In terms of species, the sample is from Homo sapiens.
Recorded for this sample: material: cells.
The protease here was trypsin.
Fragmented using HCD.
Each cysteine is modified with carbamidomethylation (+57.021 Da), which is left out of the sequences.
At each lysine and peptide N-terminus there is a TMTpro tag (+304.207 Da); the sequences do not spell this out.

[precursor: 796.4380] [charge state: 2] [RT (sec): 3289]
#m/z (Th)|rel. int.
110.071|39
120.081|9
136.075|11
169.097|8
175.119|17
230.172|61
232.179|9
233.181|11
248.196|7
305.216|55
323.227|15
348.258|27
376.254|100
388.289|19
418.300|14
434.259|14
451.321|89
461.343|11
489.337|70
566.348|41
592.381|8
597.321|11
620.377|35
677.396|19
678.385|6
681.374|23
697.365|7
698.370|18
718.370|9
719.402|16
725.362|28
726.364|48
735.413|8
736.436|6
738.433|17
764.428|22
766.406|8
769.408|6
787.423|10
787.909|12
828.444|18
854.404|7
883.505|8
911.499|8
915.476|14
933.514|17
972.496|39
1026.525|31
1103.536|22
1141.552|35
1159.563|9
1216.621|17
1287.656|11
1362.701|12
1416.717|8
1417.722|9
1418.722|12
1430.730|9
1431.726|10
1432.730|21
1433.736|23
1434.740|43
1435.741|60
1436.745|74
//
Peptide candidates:
- ALMGSFDDK (99%)
Calculated mass: 1590.8573 Da
Matched intensity: 48%
Bonds covered: 8 of 8
Order taken from the database: none
Assigned peaks: 120.081 is F immonium | 305.216 is tag ion | 348.258 is a1 | 376.254 is b1 | 451.321 is y1 | 461.343 is a2 | 489.337 is b2 | 566.348 is y2 | 592.381 is a3 | 620.377 is b3 | 677.396 is b4 | 681.374 is y3 | 736.436 is a5 | 764.428 is b5 | 828.444 is y4 | 883.505 is a6 | 911.499 is b6 | 915.476 is y5 | 972.496 is y6 | 1026.525 is b7 | 1103.536 is y7 | 1141.552 is b8 | 1216.621 is y8